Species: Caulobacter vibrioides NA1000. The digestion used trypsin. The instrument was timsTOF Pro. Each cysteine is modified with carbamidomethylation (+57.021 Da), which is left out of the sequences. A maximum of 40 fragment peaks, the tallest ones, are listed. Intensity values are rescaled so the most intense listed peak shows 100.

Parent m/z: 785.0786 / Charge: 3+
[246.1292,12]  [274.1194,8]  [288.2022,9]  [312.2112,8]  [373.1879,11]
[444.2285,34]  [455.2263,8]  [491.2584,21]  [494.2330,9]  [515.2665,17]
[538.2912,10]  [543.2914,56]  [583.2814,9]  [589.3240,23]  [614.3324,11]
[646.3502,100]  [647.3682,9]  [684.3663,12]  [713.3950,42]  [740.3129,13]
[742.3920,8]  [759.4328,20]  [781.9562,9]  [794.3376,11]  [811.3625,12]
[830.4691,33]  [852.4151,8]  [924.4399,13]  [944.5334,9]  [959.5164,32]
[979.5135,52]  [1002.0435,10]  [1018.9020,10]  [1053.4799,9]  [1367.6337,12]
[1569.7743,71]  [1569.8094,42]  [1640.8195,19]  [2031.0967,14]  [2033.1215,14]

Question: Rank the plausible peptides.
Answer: CIVAVGIAPNNDGLEALGVSLDR (firm, 99%)

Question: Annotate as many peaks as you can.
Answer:
246.1292,a2
274.1194,b2
373.1879,b3
444.2285,b4
543.2914,b5
589.3240,y5
646.3502,y6
713.3950,b7
742.3920,y7-NH3
759.4328,y7
830.4691,y8
959.5164,y9
1569.7743,y15
1640.8195,y16